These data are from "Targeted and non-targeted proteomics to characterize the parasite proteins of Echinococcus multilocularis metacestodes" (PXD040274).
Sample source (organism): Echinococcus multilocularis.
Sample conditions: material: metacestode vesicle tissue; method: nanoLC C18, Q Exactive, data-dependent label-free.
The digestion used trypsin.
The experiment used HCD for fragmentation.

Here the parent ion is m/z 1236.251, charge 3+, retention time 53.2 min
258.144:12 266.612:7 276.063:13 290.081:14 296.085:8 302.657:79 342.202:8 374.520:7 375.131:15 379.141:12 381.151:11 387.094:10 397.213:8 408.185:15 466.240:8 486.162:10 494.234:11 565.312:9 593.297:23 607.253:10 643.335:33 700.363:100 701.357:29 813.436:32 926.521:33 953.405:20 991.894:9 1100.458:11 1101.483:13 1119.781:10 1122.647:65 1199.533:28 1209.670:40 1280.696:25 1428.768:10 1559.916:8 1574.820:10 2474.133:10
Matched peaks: 643.335 = y6 | 700.363 = y7 +G | 813.436 = y8 +L | 926.521 = y9 +L | 1122.647 = y11 +PV | 1209.670 = y12 +S | 1280.696 = y13 +A | 1574.820 = y15 +FF | 381.151 = b4 | 494.234 = b5 +I | 593.297 = b6 +V | 953.405 = b9 +EC(cam)A | 1100.458 = b10 +F | 1199.533 = b11 +V | 258.144 = y2-H2O | 276.063 = C(cam)D internal | 342.202 = IVE internal | 375.131 = C(cam)DV internal | 379.141 = C(cam)AF internal
Candidate: GHADIVEC(cam)AFVEC(cam)DVAETEFFASPVLLGPNGVEK
Estimated probability: 0.90
Also possible: none
Mods: carbamidomethylation on C8 and carbamidomethylation on C13 | Calculated mass: 3705.7331 Da | Bond coverage: 14 of 33 | Stretches of unproven order: G1-D4, E7-A9, E12-E19, P24-V25, P29-K34